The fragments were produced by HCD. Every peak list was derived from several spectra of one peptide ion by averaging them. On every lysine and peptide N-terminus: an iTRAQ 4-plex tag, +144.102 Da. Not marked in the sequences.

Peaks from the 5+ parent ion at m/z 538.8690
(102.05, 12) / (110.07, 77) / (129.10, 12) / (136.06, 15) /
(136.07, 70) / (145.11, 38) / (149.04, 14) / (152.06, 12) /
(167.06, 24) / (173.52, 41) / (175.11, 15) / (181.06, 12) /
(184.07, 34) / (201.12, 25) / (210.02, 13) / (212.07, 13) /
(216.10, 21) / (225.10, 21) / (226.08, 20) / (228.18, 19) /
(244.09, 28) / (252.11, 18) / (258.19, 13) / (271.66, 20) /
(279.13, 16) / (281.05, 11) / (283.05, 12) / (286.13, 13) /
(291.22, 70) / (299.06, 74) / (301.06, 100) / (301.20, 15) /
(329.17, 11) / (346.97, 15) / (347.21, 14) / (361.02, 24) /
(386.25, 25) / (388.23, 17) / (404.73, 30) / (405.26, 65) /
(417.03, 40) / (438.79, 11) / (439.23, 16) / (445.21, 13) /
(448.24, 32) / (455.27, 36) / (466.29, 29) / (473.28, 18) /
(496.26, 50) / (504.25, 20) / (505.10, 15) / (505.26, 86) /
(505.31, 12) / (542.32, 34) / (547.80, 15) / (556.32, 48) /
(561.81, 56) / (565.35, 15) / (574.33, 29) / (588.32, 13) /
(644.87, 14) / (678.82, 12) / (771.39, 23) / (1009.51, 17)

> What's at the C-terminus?
Lysine, symbol K.

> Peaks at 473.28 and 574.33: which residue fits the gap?
Observed difference: 101.05. Matching residue: threonine (T). Residue mass: 101.05.

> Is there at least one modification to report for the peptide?
Modifications to report: none.

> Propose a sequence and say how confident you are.
  LQSTINEYSHNFNNLNDHNK (prob. 99%)

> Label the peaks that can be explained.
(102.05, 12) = imm E / (110.07, 77) = imm H / (129.10, 12) = ? / (136.06, 15) = ? /
(136.07, 70) = imm Y / (145.11, 38) = intact tag / (149.04, 14) = ? / (152.06, 12) = ? /
(167.06, 24) = ? / (173.52, 41) = ? / (175.11, 15) = ? / (181.06, 12) = ? /
(184.07, 34) = ? / (201.12, 25) = ? / (210.02, 13) = ? / (212.07, 13) = ? /
(216.10, 21) = ? / (225.10, 21) = ? / (226.08, 20) = ? / (228.18, 19) = ? /
(244.09, 28) = ? / (252.11, 18) = ? / (258.19, 13) = b1 / (271.66, 20) = y3++ /
(279.13, 16) = ? / (281.05, 11) = ? / (283.05, 12) = ? / (286.13, 13) = ? /
(291.22, 70) = y1 / (299.06, 74) = ? / (301.06, 100) = ? / (301.20, 15) = ? /
(329.17, 11) = y4++ / (346.97, 15) = ? / (347.21, 14) = ? / (361.02, 24) = ? /
(386.25, 25) = b2 / (388.23, 17) = y2-NH3 / (404.73, 30) = ? / (405.26, 65) = y2 /
(417.03, 40) = ? / (438.79, 11) = ? / (439.23, 16) = ? / (445.21, 13) = ? /
(448.24, 32) = ? / (455.27, 36) = b3-H2O / (466.29, 29) = ? / (473.28, 18) = b3 /
(496.26, 50) = ? / (504.25, 20) = y11+++ / (505.10, 15) = ? / (505.26, 86) = ? /
(505.31, 12) = ? / (542.32, 34) = y3 / (547.80, 15) = ? / (556.32, 48) = b4-H2O /
(561.81, 56) = ? / (565.35, 15) = ? / (574.33, 29) = b4 / (588.32, 13) = ? /
(644.87, 14) = ? / (678.82, 12) = y10-NH3++ / (771.39, 23) = y5 / (1009.51, 17) = ?